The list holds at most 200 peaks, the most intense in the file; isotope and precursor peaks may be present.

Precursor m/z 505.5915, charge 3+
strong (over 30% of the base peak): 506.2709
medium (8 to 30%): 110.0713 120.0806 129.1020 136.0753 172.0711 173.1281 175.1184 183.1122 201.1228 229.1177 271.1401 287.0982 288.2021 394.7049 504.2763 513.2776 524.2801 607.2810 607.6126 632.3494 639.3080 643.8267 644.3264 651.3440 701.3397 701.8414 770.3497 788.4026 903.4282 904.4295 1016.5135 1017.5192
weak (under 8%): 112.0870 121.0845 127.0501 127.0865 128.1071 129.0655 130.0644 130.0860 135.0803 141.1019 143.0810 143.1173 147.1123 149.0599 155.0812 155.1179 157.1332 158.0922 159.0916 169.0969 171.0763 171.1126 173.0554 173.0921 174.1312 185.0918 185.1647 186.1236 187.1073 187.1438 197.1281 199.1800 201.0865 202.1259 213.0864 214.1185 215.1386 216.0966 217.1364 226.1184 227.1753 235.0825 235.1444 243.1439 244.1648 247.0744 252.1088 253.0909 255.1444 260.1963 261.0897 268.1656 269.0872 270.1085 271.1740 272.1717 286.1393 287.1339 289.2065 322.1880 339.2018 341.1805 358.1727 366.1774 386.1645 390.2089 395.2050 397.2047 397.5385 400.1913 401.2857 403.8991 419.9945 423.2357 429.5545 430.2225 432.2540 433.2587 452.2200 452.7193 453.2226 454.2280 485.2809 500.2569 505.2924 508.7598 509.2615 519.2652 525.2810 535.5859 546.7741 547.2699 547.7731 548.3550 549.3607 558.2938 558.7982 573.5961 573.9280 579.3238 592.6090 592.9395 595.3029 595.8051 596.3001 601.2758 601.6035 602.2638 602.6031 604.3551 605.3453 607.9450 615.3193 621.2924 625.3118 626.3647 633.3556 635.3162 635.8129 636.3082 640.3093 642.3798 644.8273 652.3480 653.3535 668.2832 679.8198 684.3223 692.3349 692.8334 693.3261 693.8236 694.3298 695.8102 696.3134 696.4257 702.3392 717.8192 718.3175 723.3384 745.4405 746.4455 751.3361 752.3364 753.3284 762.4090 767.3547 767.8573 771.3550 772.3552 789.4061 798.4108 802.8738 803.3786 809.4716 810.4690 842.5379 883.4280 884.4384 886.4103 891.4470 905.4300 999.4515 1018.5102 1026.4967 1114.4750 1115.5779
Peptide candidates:
1. LDGNVLDHFSELR 0.99
PTMs: none
Formula: C66H103N19O22
Calculated mass: 1513.7525 Da
Explained intensity: 38%
Cleavages seen: 10 of 12
From protein: Clustered mitochondria protein homolog (CLUH, O75153)
Protein positions: 93-105
Measured neutral mass: 1513.753 Da
Peptide ends: one end was not made by the enzyme
Residues the ladder does not order: F9-E11
Fragment ions: 201.1228 -> a2, 120.0806 -> imm F, 175.1184 -> y1, 903.4282 -> y7, 643.8267 -> y11^2, 288.2021 -> y2, 287.0982 -> int. DGN, 788.4026 -> y6, 701.3397 -> y12^2, 1016.5135 -> y8, 229.1177 -> b2, 110.0713 -> imm H, 701.8414 -> y12^2+i, 644.3264 -> y11^2+i, 651.3440 -> y5, 394.7049 -> y6^2, 1017.5192 -> y8+i, 904.4295 -> y7+i, 271.1401 -> int. GNV, 508.7598 -> y8^2, 789.4061 -> y6+i, 558.2938 -> y9^2, 652.3480 -> y5+i, 452.2200 -> y7^2, 509.2615 -> y8^2+i, 386.1645 -> int. DGNV, 702.3392 -> y12^2+2i, 644.8273 -> y11^2+2i, 558.7982 -> y9^2+i, 615.3193 -> y10^2, 452.7193 -> y7^2+i, 395.2050 -> y6^2+i, 289.2065 -> y2+i, 595.3029 -> b6-17, 635.3162 -> y11-17^2, 692.3349 -> y12-18^2, 453.2226 -> y7^2+2i, 366.1774 -> int. LDH, 158.0922 -> y1-17, 202.1259 -> a2+i, 112.0870 -> imm R-17, 286.1393 -> b3, 635.8129 -> y11-17^2+i, 1115.5779 -> y9, 121.0845 -> imm F+i, 653.3535 -> y5+2i, 905.4300 -> y7+2i, 271.1740 -> y2-17, 429.5545 -> y11^3, 886.4103 -> y7-17

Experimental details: Species listed for the study: Homo sapiens and Mus musculus. Enzyme: trypsin. Analysis was carried out on Q Exactive.